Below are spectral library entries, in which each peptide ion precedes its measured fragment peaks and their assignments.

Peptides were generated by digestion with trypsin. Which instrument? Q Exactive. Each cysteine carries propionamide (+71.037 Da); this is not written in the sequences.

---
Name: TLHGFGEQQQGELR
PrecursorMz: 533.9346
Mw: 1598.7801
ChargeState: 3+
mass_to_charge: [101.072, 102.056, 110.072, 120.081, 127.087, 129.066, 129.103, 130.087, 131.118, 136.076, 143.118, 147.113, 155.082, 158.092, 169.098, 169.134, 171.113, 173.092, 173.129, 175.119, 185.165, 187.072, 187.145, 195.091, 197.129, 199.181, 200.104, 200.139, 203.103, 204.135, 214.155, 215.139, 217.136, 223.156, 228.098, 240.098, 240.136, 240.171, 242.150, 245.127, 246.108, 246.181, 249.160, 251.151, 257.197, 271.177, 288.203, 313.188, 317.220, 351.130, 352.199, 380.194, 391.234, 409.221, 417.253, 426.704, 432.229, 453.751, 465.199, 474.268, 476.775, 489.282, 515.299, 516.283, 528.215, 556.290, 584.320, 585.302, 602.327, 609.325, 613.311, 625.345, 639.312, 696.339, 709.369, 710.373, 713.358, 722.465, 724.336, 730.386, 742.352, 759.379, 780.441, 781.443, 793.531, 815.482, 821.528, 823.443, 824.395, 827.439, 828.455, 838.381, 839.370, 853.410, 870.414, 892.601, 920.603, 935.429, 952.466, 953.453]
height: [52, 23, 76, 36, 20, 28, 89, 48, 15, 76, 21, 84, 11, 18, 13, 14, 14, 11, 12, 100, 15, 17, 35, 12, 21, 14, 18, 31, 26, 22, 11, 16, 11, 11, 15, 33, 11, 20, 14, 22, 18, 25, 14, 26, 11, 14, 61, 17, 21, 12, 24, 11, 55, 17, 12, 11, 13, 15, 12, 98, 13, 13, 11, 11, 13, 19, 12, 33, 71, 22, 23, 11, 11, 12, 16, 65, 24, 16, 15, 33, 39, 11, 17, 44, 13, 28, 39, 22, 46, 21, 13, 22, 13, 14, 17, 12, 16, 14, 13, 12]
ion: ["imm(Q)", "imm(E)", "imm(H)", "imm(F)", null, null, null, null, null, null, null, null, null, "y(1)-NH3", null, null, null, null, null, "y(1)", null, null, "a(2)", null, "b(2)-H2O", null, null, null, null, null, null, "b(2)", null, null, null, null, null, null, null, null, null, null, null, null, null, "y(2)-NH3", "y(2)", null, null, null, "b(3)", null, null, "b(4)", null, "b(8)-H2O++", null, null, null, "y(4)", null, null, null, null, null, "b(5)", "y(5)-H2O", "y(5)-NH3", "y(5)", null, "b(6)", null, null, null, null, null, "y(6)-NH3", null, "b(7)-H2O", "y(6)", "b(7)", null, null, null, null, null, null, null, null, null, null, null, null, null, "b(8)", null, null, null, null, null]
Confidence: confident

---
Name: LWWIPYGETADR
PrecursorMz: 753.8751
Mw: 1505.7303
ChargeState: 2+
mass_to_charge: [102.056, 104.053, 110.072, 115.087, 120.081, 129.103, 130.066, 132.081, 136.076, 141.102, 143.118, 147.113, 157.134, 159.092, 169.097, 171.113, 172.072, 173.129, 175.119, 183.113, 183.150, 185.128, 185.165, 187.087, 187.144, 197.129, 199.181, 200.104, 201.088, 201.123, 211.144, 212.103, 213.088, 215.140, 216.099, 225.123, 227.176, 228.135, 229.119, 233.129, 233.165, 240.134, 242.150, 243.135, 254.151, 255.150, 261.125, 261.160, 272.176, 274.187, 283.143, 300.171, 357.186, 364.152, 369.192, 373.165, 386.242, 428.215, 441.228, 454.708, 462.230, 470.272, 486.250, 487.795, 528.301, 635.854, 636.350, 648.296, 663.309, 686.426, 763.487, 783.459, 811.357, 838.470, 842.513, 843.516, 884.503, 890.395, 891.386, 908.411, 913.552, 914.555, 1019.581, 1021.494, 1031.565, 1042.596, 1043.594, 1092.551, 1093.557, 1094.543, 1102.603, 1103.608, 1113.631, 1114.633, 1207.576, 1245.675, 1246.662, 1270.686, 1271.707, 1384.727]
height: [4, 4, 9, 3, 34, 10, 5, 6, 15, 24, 4, 5, 3, 36, 5, 3, 5, 3, 29, 3, 5, 5, 3, 9, 6, 3, 6, 3, 3, 7, 4, 6, 3, 6, 4, 4, 6, 5, 3, 4, 15, 5, 3, 3, 3, 4, 3, 15, 32, 5, 4, 65, 4, 3, 3, 6, 3, 3, 5, 5, 5, 3, 18, 3, 3, 6, 7, 6, 3, 4, 4, 4, 5, 3, 8, 8, 5, 4, 5, 100, 6, 8, 3, 14, 5, 4, 7, 3, 10, 7, 4, 4, 4, 8, 20, 6, 5, 7, 5, 3]
ion: ["imm(E)", null, null, null, null, null, null, null, "imm(Y)", null, null, null, null, "imm(W)", null, null, null, null, "y(1)", null, "internal IP-CO", null, null, null, null, null, null, null, null, null, "internal IP", null, null, null, null, null, null, null, null, "internal PY-CO", null, null, null, null, null, null, "internal PY", null, "a(2)", null, null, "b(2)", null, null, null, "internal WW", null, null, null, "y(8)++", "y(4)", null, "b(3)", null, null, null, null, "y(6)", null, null, null, null, "y(7)", null, null, null, null, "y(8)-H2O", "y(8)-NH3", "y(8)", null, null, null, "y(9)", null, null, null, null, null, null, null, null, null, null, "y(10)", null, null, null, null, null]
Confidence: confident

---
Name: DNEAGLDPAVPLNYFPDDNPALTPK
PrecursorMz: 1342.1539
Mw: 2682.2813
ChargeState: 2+
mass_to_charge: [110.072, 120.081, 126.055, 129.102, 136.076, 138.055, 147.113, 169.097, 175.120, 204.087, 219.560, 219.585, 230.077, 244.093, 244.166, 268.166, 284.124, 286.139, 325.188, 342.095, 345.214, 355.197, 357.177, 359.121, 383.189, 412.147, 413.128, 430.156, 442.159, 452.142, 454.229, 468.210, 470.154, 481.197, 486.221, 487.174, 488.253, 498.220, 553.297, 555.242, 565.231, 572.269, 582.254, 583.236, 600.259, 601.271, 607.329, 609.256, 610.249, 618.290, 624.334, 626.280, 626.389, 635.322, 680.267, 697.286, 698.274, 715.286, 723.331, 740.431, 755.410, 769.343, 807.363, 824.379, 851.429, 855.463, 866.365, 870.384, 883.379, 884.396, 932.471, 962.419, 964.440, 965.418, 982.450, 985.008, 985.500, 1050.535, 1059.464, 1067.536, 1076.470, 1113.608, 1113.930, 1114.250, 1214.608, 1357.641, 1358.667, 1377.660, 1440.671, 1441.678, 1458.686, 1491.701, 1683.807, 1684.844, 1685.823, 1701.850, 1800.911, 1801.893, 1968.987, 1971.019]
height: [7, 4, 7, 8, 7, 9, 9, 25, 9, 12, 3, 7, 18, 8, 18, 12, 20, 8, 15, 9, 13, 3, 18, 29, 17, 6, 11, 17, 10, 4, 6, 8, 18, 3, 7, 15, 8, 8, 9, 10, 4, 7, 7, 14, 18, 7, 4, 4, 4, 3, 6, 9, 16, 14, 7, 10, 11, 14, 8, 25, 3, 6, 3, 12, 7, 10, 9, 3, 19, 3, 4, 6, 6, 11, 36, 4, 6, 6, 3, 64, 7, 11, 7, 8, 21, 6, 6, 10, 6, 8, 8, 11, 7, 10, 3, 100, 3, 6, 9, 5]
ion: [null, "imm(F)", null, "y(1)-H2O", "imm(Y)", null, "y(1)", "internal PA", null, null, null, null, "b(2)", "internal NE", "y(2)", "internal PAV", "internal DPA", "internal GLD", "internal PLN", "b(3)-NH3", "y(3)", null, "internal AGLD", "b(3)", null, "b(4)-H2O", "b(4)-NH3", "b(4)", "internal PDDN", null, null, null, "b(5)-NH3", null, null, "b(5)", "internal PLNY", null, null, null, null, "a(6)", "b(6)-H2O", "b(6)-NH3", "b(6)", null, null, null, "internal PDDNPA", null, null, null, "y(6)", "internal PLNYF", null, "b(7)-H2O", null, "b(7)", null, "y(7)", null, null, null, null, "y(15)++", "y(8)", null, null, "b(9)", null, null, null, "b(10)-H2O", "b(10)-NH3", "b(10)", "y(18)++", null, null, null, "y(10)", null, null, null, null, "y(11)", null, null, "y(12)", null, null, null, "y(13)", null, null, null, "y(15)", "y(16)", null, null, null]
Confidence: confident